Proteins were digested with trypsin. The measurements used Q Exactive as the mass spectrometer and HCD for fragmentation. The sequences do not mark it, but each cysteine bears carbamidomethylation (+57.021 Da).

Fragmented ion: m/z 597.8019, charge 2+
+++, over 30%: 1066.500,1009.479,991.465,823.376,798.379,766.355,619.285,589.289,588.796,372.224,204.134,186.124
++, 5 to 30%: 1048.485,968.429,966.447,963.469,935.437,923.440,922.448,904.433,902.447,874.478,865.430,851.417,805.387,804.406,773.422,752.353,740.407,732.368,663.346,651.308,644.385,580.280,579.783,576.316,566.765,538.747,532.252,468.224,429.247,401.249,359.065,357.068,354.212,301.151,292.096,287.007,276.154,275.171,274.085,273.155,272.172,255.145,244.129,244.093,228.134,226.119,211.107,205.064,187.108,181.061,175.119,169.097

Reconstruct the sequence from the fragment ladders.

In neutral form, the 2+ precursor at m/z 597.8019 has a mass of 1193.589 Da.

Start at 19.018 (water plus a proton) and follow the y series from the C-terminus:
y2 204.134: +185.116 = perhaps G + K (order unknown)
y3 275.171: +71.037 = A
y4 372.224: +97.053 = P
y5 532.252: +160.028 = C(+57.02)
y6 619.285: +87.033 = S
y7 766.355: +147.070 = F
y8 865.430: +99.075 = V
y9 922.448: +57.018 = G
y10 1009.479: +87.031 = S
y11 1066.500: +57.021 = G
Delta mass, final y ion to intact peptide (MH+): 128.10 = K

b fragments, read from the N-terminus, starting with one proton (1.007):
b2 186.124: +185.117 = perhaps G + K (order unknown)
b3 273.155: +87.031 = S
b? 429.247: +156.092 = perhaps R, or G + V (order unknown)
b? 576.316: +147.069 = F
b? 663.346: +87.030 = S
b? 823.376: +160.030 = C(+57.02)
b? 991.465: +168.089 = perhaps A + P (order unknown)
b? 1048.485: +57.020 = G
From the final b ion to the whole peptide (MH+ minus water): 128.10 = K

The match is KGSGVFSCPAGK (calculated mass 1193.586 Da).

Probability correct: 0.99
Fragment assignments: 169.10 b_2-NH3+, 186.12 b_2+, 187.11 y_2-NH3+, 204.13 y_2+, 226.12 int(PAG), 244.13 int(SGV), 255.15 b_3-H2O+, 273.16 b_3+, 275.17 y_3+, 301.15 int(GSGV), 354.21 y_4-H2O+, 372.22 y_4+, 401.25 a_5+, 429.25 b_5+, 532.25 y_5+, 576.32 b_6+, 588.80 parent-H2O++, 589.29 parent-NH3++, 619.29 y_6+, 663.35 b_7+, 766.36 y_7+, 823.38 b_8+, 865.43 y_8+, 904.43 y_9-H2O+, 922.45 y_9+, 963.47 a_10+, 991.47 b_10+, 1009.48 y_10+, 1048.49 b_11+, 1066.50 y_11+